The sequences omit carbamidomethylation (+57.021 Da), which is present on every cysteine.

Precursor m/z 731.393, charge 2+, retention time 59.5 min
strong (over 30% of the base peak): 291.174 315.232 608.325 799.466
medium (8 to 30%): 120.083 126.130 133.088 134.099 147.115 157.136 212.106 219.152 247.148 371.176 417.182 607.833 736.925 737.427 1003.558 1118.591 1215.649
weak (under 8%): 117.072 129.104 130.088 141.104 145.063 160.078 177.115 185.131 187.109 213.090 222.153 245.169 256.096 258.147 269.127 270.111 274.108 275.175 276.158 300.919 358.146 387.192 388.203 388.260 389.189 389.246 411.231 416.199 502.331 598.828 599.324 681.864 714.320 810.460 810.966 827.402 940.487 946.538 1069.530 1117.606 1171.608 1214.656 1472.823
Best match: VFPN(deam)GFPAELLEK
ID confidence: confident
Other contenders: none
Modifications: deamidation on N4 | Chemical formula: C70H104N14O20 | Monoisotopic mass: 1460.7551 Da | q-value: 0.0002 | Protein: Phosphopentomutase (deoB, A0AAW9JTJ2) | Position in protein: 99-111 | Organism: Carnobacterium maltaromaticum | Neutral mass: 1460.771 Da
Peak assignments: 147.115 y1, 276.158 y2, 389.246 y3, 502.331 y4, 799.466 y7, 946.538 y8, 1003.558 y9, 1118.591 y10, 1215.649 y11, 608.325 y11++, 681.864 y12++, 247.148 b2, 129.104 y1-H2O, 130.088 y1-NH3, 258.147 y2-H2O, 599.324 y11-H2O++, 219.152 a2, 213.090 PN(deam) internal, 270.111 PN(deam)G internal, 411.231 PAEL internal, 417.182 FPN(deam)G internal, 120.083 immonium F

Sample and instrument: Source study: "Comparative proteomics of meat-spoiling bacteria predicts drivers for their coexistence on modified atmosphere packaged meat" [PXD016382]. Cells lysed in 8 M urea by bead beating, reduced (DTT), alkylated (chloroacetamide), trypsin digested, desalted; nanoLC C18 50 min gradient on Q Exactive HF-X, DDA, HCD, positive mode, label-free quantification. The digest was prepared with trypsin. Spectra from Q Exactive HF-X, fragmentation method HCD.